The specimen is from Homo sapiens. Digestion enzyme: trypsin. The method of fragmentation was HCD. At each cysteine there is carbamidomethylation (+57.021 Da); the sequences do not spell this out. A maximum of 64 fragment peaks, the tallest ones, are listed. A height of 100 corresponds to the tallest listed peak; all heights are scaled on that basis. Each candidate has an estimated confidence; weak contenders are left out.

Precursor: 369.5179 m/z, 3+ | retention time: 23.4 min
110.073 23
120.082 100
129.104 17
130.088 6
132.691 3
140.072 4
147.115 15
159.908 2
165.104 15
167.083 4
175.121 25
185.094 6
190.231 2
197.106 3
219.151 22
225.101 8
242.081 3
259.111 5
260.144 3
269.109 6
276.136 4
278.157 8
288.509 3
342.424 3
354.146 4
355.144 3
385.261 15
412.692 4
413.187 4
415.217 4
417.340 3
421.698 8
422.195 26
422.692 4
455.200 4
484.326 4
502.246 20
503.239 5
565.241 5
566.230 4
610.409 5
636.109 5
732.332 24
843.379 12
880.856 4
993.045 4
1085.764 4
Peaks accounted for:
* 110.073 = H immonium
* 120.082 = F immonium
* 129.104 = y1-18
* 130.088 = y1-17
* 147.115 = y1
* 197.106 = SH-28 internal
* 219.151 = a2
* 225.101 = SH internal
* 260.144 = y2-18
* 269.109 = HM internal
* 276.136 = FQ internal
* 278.157 = y2
* 354.146 = ESH internal
* 415.217 = y3
* 421.698 = y7-18^2
* 422.195 = y7-17^2
* 502.246 = y4
* 843.379 = y7-17
Peptide matches:
1. VFQTESHMK - 99%
Elemental formula: C48H75N13O15S | Mass error: +8.3 ppm | Matched intensity: 62% | Protein: Outer kinetochore KNL1 complex subunit KNL1 (KNL1, Q8NG31) | Residues: 67-75 | Taxon: Homo sapiens